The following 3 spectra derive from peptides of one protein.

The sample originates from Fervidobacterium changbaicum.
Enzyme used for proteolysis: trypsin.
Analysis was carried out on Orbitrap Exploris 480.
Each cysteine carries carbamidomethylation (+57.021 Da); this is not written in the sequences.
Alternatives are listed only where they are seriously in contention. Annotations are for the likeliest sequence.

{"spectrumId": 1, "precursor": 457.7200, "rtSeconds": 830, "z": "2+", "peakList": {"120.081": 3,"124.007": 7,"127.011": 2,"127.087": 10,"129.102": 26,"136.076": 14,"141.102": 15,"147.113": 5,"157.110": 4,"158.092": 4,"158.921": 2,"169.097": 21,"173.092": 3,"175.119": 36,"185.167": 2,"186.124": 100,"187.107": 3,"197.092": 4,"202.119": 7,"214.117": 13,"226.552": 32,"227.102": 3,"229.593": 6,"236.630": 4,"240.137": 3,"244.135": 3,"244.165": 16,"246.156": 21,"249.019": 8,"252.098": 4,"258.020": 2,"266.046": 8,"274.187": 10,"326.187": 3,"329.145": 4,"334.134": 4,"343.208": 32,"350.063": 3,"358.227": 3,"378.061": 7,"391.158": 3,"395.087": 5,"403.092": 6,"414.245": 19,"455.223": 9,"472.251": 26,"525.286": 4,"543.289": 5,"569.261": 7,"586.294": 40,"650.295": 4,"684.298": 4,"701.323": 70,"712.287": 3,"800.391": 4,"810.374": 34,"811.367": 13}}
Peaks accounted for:
157.110,y1-H2O
158.092,y1-NH3
175.119,y1
186.124,a2
197.092,b2-NH3
214.117,b2
227.102,int. PE
236.630,y4 2+
246.156,y2
329.145,b3
455.223,y4-NH3
472.251,y4
569.261,y5-NH3
586.294,y5
684.298,y6-NH3
701.323,y6
800.391,y7
Likeliest peptide: NVDNPEAR
Certainty: very high

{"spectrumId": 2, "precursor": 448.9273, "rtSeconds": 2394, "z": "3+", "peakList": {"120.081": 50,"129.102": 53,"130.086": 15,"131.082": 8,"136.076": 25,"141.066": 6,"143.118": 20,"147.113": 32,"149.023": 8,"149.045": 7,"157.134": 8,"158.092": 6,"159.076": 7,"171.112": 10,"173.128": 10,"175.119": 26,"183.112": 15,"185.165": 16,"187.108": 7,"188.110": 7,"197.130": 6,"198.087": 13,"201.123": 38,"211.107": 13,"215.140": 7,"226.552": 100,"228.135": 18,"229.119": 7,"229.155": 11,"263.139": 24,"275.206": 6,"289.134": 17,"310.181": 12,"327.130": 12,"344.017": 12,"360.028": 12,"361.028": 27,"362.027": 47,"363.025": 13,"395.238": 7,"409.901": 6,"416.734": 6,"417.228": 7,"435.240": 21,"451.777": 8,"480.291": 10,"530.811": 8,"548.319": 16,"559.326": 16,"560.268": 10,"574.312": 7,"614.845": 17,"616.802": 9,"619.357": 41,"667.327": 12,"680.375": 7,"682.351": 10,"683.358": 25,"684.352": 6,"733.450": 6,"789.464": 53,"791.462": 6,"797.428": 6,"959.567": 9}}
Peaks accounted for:
129.102,y1-H2O
130.086,y1-NH3
147.113,y1
211.107,b2-NH3
228.135,b2
275.206,y2
310.181,y5 2+
395.238,y7 2+
417.228,y3-H2O
435.240,y3
451.777,y8 2+
480.291,y9 2+
530.811,y10 2+
548.319,y4
559.326,y11 2+
614.845,y12-NH3 2+
619.357,y5
789.464,y7
959.567,y9
Likeliest peptide: VQGTGLGLAICKK
Certainty: very high

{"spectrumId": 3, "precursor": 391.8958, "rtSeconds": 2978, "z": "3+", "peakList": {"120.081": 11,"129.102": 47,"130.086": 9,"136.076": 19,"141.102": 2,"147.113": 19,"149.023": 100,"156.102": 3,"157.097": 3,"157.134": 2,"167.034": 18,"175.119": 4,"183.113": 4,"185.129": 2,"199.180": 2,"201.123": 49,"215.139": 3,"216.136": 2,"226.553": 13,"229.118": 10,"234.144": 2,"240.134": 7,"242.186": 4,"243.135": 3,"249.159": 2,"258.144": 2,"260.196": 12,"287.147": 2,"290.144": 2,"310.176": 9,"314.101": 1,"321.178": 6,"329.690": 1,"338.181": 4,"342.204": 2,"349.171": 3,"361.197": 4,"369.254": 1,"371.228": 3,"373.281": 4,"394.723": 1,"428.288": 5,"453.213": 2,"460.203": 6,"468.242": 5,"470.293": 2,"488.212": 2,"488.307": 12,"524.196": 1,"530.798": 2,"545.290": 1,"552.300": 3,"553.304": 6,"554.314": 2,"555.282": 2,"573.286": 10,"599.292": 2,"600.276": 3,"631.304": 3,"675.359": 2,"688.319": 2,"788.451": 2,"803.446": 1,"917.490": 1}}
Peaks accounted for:
129.102,y1-H2O
130.086,y1-NH3
147.113,y1
242.186,b2
260.196,y2
287.147,b5 2+
371.228,b3
373.281,y3
470.293,y4-H2O
488.307,y4
530.798,y9 2+
545.290,a5
555.282,b5-H2O
573.286,b5
803.446,y7
Likeliest peptide: IKESDIDILK
Certainty: very high

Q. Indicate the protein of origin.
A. histidine kinase (CBS1_05110, A0ABX5QST4).

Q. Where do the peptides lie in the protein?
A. IKESDIDILK (512-521), NVDNPEAR (716-723), VQGTGLGLAICKK (861-873).

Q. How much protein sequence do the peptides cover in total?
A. The coverage comes to 31 of 910 residues, or 3%.